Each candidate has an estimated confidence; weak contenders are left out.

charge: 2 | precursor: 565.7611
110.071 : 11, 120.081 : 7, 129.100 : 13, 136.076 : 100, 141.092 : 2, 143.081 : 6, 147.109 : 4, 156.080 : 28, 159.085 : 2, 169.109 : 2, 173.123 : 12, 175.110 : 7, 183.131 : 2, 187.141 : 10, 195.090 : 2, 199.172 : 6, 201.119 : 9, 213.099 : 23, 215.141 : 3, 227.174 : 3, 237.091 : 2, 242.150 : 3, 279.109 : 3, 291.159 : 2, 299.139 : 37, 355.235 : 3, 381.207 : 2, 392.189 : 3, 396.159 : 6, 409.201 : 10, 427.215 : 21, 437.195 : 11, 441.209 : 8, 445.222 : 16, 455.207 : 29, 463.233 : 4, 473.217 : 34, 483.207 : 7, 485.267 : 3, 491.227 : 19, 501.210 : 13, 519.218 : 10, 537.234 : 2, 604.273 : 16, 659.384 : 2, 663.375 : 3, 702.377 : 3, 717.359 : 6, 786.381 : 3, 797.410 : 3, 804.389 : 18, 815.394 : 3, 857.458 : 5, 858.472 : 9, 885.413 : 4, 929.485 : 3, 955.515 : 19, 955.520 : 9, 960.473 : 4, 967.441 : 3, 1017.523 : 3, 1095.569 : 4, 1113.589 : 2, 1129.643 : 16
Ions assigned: imm(Y) 136.076, a2 299.139, y2 213.099, y7 804.389, y5 604.273, imm(H) 110.071, y4 441.209, y6 717.359, b3-H2O 396.159, y7-H2O 786.381, y2-H2O 195.090
ID: YYSIYDLGH
Reliability: moderate
Other contenders: YYSIYDIGH - very low
Leucine and isoleucine cannot be told apart here.

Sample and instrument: Proteolysis was carried out with trypsin.